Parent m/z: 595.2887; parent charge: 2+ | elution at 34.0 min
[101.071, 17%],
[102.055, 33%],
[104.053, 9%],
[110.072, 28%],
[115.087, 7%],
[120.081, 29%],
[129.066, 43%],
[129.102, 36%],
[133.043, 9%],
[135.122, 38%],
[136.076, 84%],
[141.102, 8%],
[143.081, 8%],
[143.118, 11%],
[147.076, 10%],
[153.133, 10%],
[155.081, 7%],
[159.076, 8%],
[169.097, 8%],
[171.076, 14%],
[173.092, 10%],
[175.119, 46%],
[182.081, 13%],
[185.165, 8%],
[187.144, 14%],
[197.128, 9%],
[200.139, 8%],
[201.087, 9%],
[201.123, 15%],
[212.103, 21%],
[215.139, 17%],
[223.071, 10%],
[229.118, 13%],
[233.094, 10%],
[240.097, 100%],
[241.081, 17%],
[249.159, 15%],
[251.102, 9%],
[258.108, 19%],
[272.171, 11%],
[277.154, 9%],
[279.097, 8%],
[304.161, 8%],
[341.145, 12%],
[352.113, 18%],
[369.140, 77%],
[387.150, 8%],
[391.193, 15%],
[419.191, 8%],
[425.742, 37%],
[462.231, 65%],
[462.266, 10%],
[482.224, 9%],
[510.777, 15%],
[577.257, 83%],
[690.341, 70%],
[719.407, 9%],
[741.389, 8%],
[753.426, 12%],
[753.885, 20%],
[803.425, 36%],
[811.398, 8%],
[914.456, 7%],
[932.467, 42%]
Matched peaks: b2-H2O at 240.097, y5 at 577.257, b3-H2O at 369.140, y6 at 690.341, y4 at 462.231, y1 at 175.119, y8 at 932.467, y7 at 803.425, a1 at 102.055, b2 at 258.108, imm(Q) at 101.071, b2-NH3 at 241.081, y3 at 391.193, int(LD-CO) at 201.123, int(LD) at 229.118, b4-H2O at 482.224, y2 at 304.161, b3 at 387.150, int(AS) at 159.076, y8-H2O at 914.456
ID: EQELLDASER
Reliability: near certain
Elemental formula: C48H80N14O21
Calculated monoisotopic mass: 1188.5622 Da
Intensity explained: 50%
Backbone bonds with an ion: 8 of 9
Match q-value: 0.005
Cleavage: one end was not made by the enzyme

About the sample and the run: The sample was taken from Mus musculus. Male mice were fed a heavy-lysine SILAC diet for 3-week pulses at different ages (weaning to 7 weeks, with or without a 3-week light chase; 12–15 weeks; 42–45 weeks). The study measured new protein incorporation into cartilage, bone, skin and plasma to follow proteome turnover during skeletal growth and ageing. Experimental condition: treatment: pulsed SILAC heavy lysine diet. Digestion: trypsin. Fragmentation = HCD.